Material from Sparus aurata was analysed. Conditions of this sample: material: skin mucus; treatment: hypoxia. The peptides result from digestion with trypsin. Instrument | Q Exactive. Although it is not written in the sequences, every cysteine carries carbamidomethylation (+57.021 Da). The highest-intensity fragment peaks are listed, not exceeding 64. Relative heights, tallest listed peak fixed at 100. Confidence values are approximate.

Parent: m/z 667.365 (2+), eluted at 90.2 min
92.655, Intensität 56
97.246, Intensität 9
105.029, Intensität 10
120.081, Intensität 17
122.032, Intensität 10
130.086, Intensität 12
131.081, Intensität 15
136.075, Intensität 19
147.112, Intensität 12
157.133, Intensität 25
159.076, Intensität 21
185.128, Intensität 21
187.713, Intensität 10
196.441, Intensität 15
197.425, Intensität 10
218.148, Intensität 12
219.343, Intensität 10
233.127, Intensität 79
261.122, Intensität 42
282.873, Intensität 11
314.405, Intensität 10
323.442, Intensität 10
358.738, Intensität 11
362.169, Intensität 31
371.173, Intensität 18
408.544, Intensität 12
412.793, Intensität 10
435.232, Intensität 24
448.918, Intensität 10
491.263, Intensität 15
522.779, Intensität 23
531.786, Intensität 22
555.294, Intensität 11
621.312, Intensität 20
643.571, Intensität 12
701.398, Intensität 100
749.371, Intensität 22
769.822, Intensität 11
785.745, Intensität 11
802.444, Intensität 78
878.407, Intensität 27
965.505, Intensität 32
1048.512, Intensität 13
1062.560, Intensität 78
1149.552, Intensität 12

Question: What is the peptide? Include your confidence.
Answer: SAIPYTPLCLAK (very strong, 99%)

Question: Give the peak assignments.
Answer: y1-NH3+ at 130.086 | a2+ at 131.081 | imm. Y at 136.075 | y1+ at 147.112 | b2+ at 159.076 | y2+ at 218.148 | PY-CO internal at 233.127 | PY internal at 261.122 | PYT internal at 362.169 | PLC internal at 371.173 | y4+ at 491.263 | y9-H2O++ at 522.779 | y9++ at 531.786 | PLCLA internal at 555.294 | y6+ at 701.398 | y7+ at 802.444 | y8+ at 965.505 | y9+ at 1062.560
Likely interfering peptide: ALTGIEQWPYR (2+), giving b2+ at 185.128 | y3+ at 435.232 | y4+ at 621.312 | y5+ at 749.371 | y6+ at 878.407 | y8+ at 1048.512